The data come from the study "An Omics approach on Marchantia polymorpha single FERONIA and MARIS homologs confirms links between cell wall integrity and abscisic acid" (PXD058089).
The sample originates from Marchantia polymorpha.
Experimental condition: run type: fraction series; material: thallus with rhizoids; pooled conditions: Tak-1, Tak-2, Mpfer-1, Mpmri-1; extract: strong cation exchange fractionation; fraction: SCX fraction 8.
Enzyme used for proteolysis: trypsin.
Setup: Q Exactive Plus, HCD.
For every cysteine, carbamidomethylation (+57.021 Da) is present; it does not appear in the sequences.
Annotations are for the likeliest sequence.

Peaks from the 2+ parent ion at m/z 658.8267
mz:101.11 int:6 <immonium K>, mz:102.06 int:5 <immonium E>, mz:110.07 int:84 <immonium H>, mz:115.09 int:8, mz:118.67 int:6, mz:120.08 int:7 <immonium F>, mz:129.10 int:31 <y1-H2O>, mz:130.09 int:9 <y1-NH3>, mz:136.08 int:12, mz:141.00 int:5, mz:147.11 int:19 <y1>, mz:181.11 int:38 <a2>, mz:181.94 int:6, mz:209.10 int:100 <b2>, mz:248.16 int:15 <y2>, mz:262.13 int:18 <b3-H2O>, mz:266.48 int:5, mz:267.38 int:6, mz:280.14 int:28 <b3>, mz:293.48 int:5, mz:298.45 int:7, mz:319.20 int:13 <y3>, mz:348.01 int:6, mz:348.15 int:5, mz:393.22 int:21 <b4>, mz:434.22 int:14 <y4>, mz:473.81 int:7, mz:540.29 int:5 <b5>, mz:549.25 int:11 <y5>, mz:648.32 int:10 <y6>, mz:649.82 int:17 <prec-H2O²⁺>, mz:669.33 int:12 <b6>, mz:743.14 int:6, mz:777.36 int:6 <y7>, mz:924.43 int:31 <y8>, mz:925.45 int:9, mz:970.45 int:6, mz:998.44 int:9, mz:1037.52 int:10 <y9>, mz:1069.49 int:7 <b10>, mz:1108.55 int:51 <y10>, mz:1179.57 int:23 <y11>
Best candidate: HAAIFEVDDATK, confident
Modifications: none
Calculated monoisotopic mass: 1315.6408 Da
Backbone bonds with an ion: 11 of 11
Protein match: GrpE protein homolog (Mp_7g19490, A0AAF6C1G5)
Location: 265-276
Species: Marchantia polymorpha
Measured neutral mass: 1315.639 Da